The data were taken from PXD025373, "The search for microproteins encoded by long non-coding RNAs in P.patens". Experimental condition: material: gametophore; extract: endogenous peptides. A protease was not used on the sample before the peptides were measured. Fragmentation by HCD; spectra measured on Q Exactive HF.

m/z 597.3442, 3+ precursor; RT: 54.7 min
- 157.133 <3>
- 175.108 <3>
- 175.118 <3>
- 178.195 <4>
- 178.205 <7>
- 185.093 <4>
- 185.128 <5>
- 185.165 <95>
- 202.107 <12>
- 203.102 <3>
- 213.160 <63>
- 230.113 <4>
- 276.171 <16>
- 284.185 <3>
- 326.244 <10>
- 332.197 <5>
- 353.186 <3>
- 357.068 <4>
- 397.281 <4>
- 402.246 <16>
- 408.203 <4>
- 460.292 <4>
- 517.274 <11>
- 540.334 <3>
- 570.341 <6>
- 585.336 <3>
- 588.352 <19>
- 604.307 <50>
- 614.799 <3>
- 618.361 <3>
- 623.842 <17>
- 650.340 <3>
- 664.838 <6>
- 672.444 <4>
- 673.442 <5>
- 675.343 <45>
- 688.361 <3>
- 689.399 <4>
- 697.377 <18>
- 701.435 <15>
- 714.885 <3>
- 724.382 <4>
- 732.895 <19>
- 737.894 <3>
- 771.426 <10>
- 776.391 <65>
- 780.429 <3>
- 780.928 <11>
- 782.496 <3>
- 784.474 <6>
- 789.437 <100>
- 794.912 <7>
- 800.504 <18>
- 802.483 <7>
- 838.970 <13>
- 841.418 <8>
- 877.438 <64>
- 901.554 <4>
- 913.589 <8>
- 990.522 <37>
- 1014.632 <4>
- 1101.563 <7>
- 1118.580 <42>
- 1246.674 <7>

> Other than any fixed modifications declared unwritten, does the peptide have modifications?
Nope.

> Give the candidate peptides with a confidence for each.
IVLAFKQITTASDNLR (99%)

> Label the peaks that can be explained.
175.118 y1; 402.246 y3; 517.274 y4; 604.307 y5; 675.343 y6; 776.391 y7; 877.438 y8; 990.522 y9; 1118.580 y10; 1246.674 y11; 623.842 y11²⁺; 697.377 y12²⁺; 732.895 y13²⁺; 789.437 y14²⁺; 838.970 y15²⁺; 213.160 b2; 326.244 b3; 397.281 b4; 672.444 b6; 800.504 b7; 913.589 b8; 1014.632 b9; 1101.563 y10-NH3; 724.382 y13-NH3²⁺; 780.429 y14-H2O²⁺; 780.928 y14-NH3²⁺; 782.496 b7-H2O; 185.165 a2; 157.133 internal LA-CO; 175.108 internal TT-CO; 185.093 internal TT-H2O; 185.128 internal LA; 203.102 internal TT; 276.171 internal FK; 332.197 internal LAF; 460.292 internal LAFK

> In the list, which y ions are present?
y1, y3, y4, y5, y6, y7, y8, y9, y10, y11, y12, y13, y14 and y15.

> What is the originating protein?
Uncharacterized protein (LOC112291799, A0A2K1JIX3), residues 202 to 217.

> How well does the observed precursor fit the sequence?
The theoretical value, m/z 597.3439, yields a relative error of +0.6 ppm.